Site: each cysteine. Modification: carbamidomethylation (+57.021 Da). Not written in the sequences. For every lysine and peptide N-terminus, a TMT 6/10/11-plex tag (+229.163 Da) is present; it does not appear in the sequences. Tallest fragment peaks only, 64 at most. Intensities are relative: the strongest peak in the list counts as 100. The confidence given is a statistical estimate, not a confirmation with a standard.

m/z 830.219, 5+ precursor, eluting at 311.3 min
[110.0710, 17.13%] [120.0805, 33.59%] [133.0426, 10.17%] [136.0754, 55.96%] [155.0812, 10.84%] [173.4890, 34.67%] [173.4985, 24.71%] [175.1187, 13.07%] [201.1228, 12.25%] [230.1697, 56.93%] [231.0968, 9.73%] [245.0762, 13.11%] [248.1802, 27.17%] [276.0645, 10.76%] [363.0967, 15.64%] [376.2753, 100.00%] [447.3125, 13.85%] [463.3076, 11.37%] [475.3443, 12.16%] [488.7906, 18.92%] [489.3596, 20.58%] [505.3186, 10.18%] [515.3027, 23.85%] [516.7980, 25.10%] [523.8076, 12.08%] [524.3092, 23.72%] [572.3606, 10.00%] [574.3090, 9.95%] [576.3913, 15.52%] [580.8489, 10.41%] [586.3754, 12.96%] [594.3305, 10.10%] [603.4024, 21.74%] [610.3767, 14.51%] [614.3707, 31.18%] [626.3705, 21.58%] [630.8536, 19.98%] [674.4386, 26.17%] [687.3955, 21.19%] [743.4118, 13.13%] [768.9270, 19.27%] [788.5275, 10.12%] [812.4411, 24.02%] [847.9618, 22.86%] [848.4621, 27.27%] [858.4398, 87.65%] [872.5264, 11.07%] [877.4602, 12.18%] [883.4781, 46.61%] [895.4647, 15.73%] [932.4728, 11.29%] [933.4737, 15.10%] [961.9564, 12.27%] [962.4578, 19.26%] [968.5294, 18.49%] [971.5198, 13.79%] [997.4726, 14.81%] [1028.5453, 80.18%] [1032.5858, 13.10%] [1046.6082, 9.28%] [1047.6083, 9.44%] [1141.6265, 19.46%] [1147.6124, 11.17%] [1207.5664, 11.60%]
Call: DLGVEDLGIYSCDVTETDGIAASYLIDEEELKR
Estimated probability: 0.99
Mods: only the fixed ones
Backbone bonds with an ion: 17 of 32
Observed mass: 4146.059 Da
Order not shown by the fragments: D1-G3, Y10-D18, G19-I20, E28-K32
Identified fragments:
y1 175.12
y6 1032.59
y6^2 516.80
y7 1147.61
y7^2 574.31
y8^2 630.85
y9^2 687.40
y10^2 768.93
y11^2 812.44
y12^2 847.96
y13^2 883.48
y15^2 968.53
b3 515.30
b4 614.37
b5 743.41
b6 858.44
b7 971.52
b8 1028.55
b9 1141.63
a4 586.38
int. VT 201.12
int. TE 231.10
int. ED 245.08
int. CD 276.06
int. SCD 363.10
imm(C(cam)) 133.04
imm(Y) 136.08
cleaved tag 230.17
y12^2 iso1 848.46

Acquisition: The sample material stems from Sus scrofa domesticus. The study asks how low cumulative doses of doxorubicin affect the myocardium of pigs with pre-existing left ventricular pressure overload from aortic banding. Sixteen pigs were split into control, doxorubicin, banding and banding plus doxorubicin groups, and the heart tissue was analysed by TMT10plex quantitative proteomics, with groups mixed within each multiplex run. Recorded for this sample: strain: Large White; material: myocardial tissue. The peptides result from digestion with trypsin. Recorded with HCD fragmentation (instrument: Orbitrap Fusion).